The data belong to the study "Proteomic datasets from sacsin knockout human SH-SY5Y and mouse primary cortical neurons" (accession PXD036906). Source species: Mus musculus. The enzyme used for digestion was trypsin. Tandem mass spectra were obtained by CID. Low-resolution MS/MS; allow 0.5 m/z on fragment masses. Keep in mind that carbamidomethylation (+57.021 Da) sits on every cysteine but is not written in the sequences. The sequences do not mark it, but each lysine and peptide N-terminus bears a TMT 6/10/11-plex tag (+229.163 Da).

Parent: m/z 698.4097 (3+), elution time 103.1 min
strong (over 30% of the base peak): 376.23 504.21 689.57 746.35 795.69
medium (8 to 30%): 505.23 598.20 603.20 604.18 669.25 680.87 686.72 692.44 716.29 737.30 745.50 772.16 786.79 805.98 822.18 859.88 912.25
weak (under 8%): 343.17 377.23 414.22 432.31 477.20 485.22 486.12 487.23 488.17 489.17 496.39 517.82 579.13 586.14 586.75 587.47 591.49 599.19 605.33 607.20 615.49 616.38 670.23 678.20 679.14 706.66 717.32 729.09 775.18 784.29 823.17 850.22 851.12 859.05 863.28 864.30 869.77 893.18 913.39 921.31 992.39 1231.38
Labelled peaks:
ion	m/z
b1+	343.17
y1+	376.23
y1+ iso1	377.23
b2+	414.22
b3+	485.22
y2+	504.21
y2+ iso1	505.23
b4+	598.20
b4+ iso1	599.19
y3+	603.20
y3+ iso1	604.18
b5+	669.25
b5+ iso1	670.23
b10++	689.57
precursor-H2O+++	692.44
y4+	716.29
y4+ iso1	717.32
b11-H2O++ or b11-NH3++	737.30
b11++	746.35
b6+	784.29
b12-H2O++ or b12-NH3++	786.79
b12++	795.69
b13++	859.88
y5+	863.28
b7+	912.25
b7+ iso1	913.39
Ranking:
1. LAALADQW[+3.9949]QFLVQK (strong)
PTMs: oxidation to kynurenine on W8
Bonds covered: 12 of 13
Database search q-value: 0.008
Protein: Spectrin alpha chain, non-erythrocytic 1 (Sptan1, P16546)
Species: Mus musculus
Measured neutral mass: 2092.207 Da